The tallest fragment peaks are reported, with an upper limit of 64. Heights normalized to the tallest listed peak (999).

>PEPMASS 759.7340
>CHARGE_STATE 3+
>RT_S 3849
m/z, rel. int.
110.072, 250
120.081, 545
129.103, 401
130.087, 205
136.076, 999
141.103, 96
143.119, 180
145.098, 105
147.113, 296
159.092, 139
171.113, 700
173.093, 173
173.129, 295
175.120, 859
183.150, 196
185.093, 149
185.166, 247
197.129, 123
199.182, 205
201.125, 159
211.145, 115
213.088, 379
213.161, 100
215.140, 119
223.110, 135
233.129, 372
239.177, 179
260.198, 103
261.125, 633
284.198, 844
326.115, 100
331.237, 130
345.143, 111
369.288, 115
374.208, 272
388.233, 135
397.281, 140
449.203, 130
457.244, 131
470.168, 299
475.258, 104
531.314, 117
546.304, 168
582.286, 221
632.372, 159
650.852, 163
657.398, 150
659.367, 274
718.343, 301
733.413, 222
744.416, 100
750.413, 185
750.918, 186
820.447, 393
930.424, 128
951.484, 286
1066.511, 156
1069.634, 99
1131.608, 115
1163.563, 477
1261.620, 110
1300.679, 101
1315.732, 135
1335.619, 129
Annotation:
| m/z | ion |
|---|---|
| 147.11 | y1 |
| 260.20 | y2 |
| 331.24 | y3 |
| 531.31 | y5 |
| 632.37 | y6 |
| 733.41 | y7 |
| 820.45 | y8 |
| 951.48 | y9 |
| 1066.51 | y10 |
| 1163.56 | y11 |
| 582.29 | y11++ |
| 1335.62 | y13 |
| 171.11 | b2 |
| 284.20 | b3 |
| 397.28 | b4 |
| 657.40 | b6 |
| 129.10 | y1-H2O |
| 130.09 | y1-NH3 |
| 143.12 | a2 |
| 369.29 | a4 |
| 345.14 | internal TAGD |
| 374.21 | internal IPY |
| 475.26 | internal PYIT |
| 136.08 | immonium Y |
Proposed peptides:
1) VALIPYITAGDPDMSTTAEALK | fairly confident
Calculated mass: 2276.1610 Da
Precursor error: +8.4 ppm
Intensity explained: 45%
Order not fixed by the main ion series: V1-A2, P5-Y6, I7-A9, G10-D11, A18-E19

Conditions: The proteins were cleaved with trypsin. The peptide ions were fragmented by HCD.